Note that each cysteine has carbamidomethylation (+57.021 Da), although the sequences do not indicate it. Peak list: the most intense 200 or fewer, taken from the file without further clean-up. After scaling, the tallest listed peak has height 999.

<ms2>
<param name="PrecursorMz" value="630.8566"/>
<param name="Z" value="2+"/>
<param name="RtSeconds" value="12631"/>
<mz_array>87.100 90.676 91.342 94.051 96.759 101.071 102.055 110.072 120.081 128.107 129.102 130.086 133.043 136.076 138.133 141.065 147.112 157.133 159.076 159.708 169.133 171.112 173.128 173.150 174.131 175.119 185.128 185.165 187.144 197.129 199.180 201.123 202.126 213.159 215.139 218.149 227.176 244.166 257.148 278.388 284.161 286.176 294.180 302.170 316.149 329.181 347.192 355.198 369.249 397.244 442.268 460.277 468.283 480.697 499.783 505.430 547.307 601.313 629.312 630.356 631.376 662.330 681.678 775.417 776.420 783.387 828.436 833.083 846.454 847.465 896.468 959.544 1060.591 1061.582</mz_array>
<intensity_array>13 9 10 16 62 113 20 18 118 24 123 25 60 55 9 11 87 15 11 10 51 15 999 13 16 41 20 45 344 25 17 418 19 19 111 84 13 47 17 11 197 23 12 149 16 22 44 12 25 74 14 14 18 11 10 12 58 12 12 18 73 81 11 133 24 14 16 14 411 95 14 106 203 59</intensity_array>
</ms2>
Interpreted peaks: {"147.11": "y(1)", "218.15": "y(2)", "347.19": "y(3)", "460.28": "y(4)", "547.31": "y(5)", "662.33": "y(6)", "775.42": "y(7)", "846.45": "y(8)", "959.54": "y(9)", "1060.59": "y(10)", "201.12": "b(2)", "302.17": "b(3)", "129.10": "y(1)-H2O", "130.09": "y(1)-NH3", "329.18": "y(3)-H2O", "442.27": "y(4)-H2O", "828.44": "y(8)-H2O", "284.16": "b(3)-H2O", "397.24": "b(4)-H2O", "468.28": "b(5)-H2O", "173.13": "a(2)", "157.13": "internal-IA-CO", "185.13": "internal-IA", "187.14": "internal-TI-CO", "197.13": "internal-TI-H2O", "215.14": "internal-TI", "286.18": "internal-TIA", "316.15": "internal-LDS", "102.06": "E immonium", "174.13": "a(2) 13C", "202.13": "b(2) 13C", "776.42": "y(7) 13C", "847.47": "y(8) 13C"}
Proposed sequence: TVTIALDSLEAK
Reliability: very high
Chemical formula: C55H97N13O20
Calculated mass: 1259.6973 Da
Protein: Aldehyde dehydrogenase domain-containing protein (TRIADDRAFT_37388, B3RSM9)
Precursor neutral mass: 1259.699 Da
Stretches of unproven order: T1-V2

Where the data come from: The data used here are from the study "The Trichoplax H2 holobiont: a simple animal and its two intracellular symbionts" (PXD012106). This sample is of Trichoplax sp. H2 origin. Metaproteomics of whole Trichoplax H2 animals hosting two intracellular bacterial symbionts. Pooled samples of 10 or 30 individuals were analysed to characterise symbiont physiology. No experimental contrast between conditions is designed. Sample details: material: whole animals. The protein sample was treated with trypsin for digestion. Fragment spectra were generated by HCD and measured on Q Exactive.